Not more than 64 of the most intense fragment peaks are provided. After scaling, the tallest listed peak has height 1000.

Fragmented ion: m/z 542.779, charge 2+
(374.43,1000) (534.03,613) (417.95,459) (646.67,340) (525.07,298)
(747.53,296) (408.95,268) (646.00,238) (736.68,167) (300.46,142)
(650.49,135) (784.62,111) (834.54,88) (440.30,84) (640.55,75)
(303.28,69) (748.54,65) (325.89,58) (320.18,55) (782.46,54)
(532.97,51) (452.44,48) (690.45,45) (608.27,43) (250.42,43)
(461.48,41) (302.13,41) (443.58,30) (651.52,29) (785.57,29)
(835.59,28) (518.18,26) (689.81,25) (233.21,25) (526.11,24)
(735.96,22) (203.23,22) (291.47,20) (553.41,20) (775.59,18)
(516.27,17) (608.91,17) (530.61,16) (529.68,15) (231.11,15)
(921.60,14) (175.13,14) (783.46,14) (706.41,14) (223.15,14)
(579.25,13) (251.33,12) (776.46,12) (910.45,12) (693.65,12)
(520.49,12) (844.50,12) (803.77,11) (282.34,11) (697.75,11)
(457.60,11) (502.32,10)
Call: YSSPPIHGAR, probability 0.99
Modified residues: none | Formula: C48H73N15O14 | Calculated mass: 1083.5461 Da
Assignments:
m/z 374.43: y7(2+)
m/z 534.03: prec-H2O(2+)
m/z 417.95: y8(2+)
m/z 747.53: y7
m/z 408.95: y8-H2O(2+)
m/z 650.49: y6
m/z 834.54: y8
m/z 440.30: y4
m/z 303.28: y3
m/z 748.54: y7 iso1
m/z 325.89: y6(2+)
m/z 320.18: b3-H2O
m/z 782.46: b7
m/z 461.48: y9(2+)
m/z 651.52: y6 iso1
m/z 835.59: y8 iso1
m/z 233.21: b2-H2O
m/z 783.46: b7 iso1

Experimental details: This sample is of Magallana gigas origin. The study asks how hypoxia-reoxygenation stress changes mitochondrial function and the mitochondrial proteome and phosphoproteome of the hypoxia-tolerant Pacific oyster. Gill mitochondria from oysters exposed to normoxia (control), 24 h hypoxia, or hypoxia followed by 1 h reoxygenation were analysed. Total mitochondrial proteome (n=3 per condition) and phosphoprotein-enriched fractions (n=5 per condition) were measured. Proteins were proteolysed with trypsin. Note that fragmentation was by CID. Fragment tolerance: 0.5 m/z.